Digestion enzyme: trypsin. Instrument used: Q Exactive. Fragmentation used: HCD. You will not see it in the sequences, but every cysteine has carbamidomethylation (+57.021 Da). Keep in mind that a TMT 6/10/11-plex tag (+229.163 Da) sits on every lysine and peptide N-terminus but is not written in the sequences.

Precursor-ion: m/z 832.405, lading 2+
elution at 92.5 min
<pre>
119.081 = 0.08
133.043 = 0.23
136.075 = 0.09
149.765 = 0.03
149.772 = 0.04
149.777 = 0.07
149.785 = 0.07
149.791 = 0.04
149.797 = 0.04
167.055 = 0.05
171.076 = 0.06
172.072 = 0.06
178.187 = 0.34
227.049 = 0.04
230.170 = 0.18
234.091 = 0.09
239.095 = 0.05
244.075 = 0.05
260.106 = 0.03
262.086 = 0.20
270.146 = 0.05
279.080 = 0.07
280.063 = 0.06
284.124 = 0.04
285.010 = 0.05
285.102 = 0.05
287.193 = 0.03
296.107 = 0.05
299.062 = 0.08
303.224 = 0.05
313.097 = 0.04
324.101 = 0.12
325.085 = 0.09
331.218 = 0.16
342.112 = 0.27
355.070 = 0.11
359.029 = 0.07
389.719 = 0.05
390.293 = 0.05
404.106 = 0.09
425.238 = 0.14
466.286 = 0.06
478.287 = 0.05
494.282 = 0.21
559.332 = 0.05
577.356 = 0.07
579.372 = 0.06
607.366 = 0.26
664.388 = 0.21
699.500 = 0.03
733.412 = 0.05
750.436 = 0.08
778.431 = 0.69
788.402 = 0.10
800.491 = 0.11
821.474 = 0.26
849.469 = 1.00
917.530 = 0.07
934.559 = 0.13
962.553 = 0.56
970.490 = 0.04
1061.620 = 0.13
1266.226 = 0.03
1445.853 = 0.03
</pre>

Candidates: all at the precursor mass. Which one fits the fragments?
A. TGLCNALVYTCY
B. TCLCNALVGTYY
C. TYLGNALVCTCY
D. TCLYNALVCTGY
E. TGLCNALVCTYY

C; TYLGNALVCTCY. Compare the matched b and y ions: 2 for A, 1 for B, 9 for C, 1 for D and 1 for E.

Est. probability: 99%
Explained peaks: 133.043 -> imm. C(cam), 136.075 -> imm. Y, 172.072 -> int(GN), 230.170 -> whole tag, 234.091 -> int(CT-CO), 244.075 -> int(CT-H2O), 260.106 -> int(VC), 262.086 -> int(CT), 303.224 -> a1, 324.101 -> y2-H2O, 331.218 -> b1, 342.112 -> y2, 466.286 -> a2, 494.282 -> b2, 579.372 -> a3, 607.366 -> b3, 664.388 -> b4, 750.436 -> a5, 778.431 -> b5, 821.474 -> a6, 849.469 -> b6, 934.559 -> a7, 962.553 -> b7, 1061.620 -> b8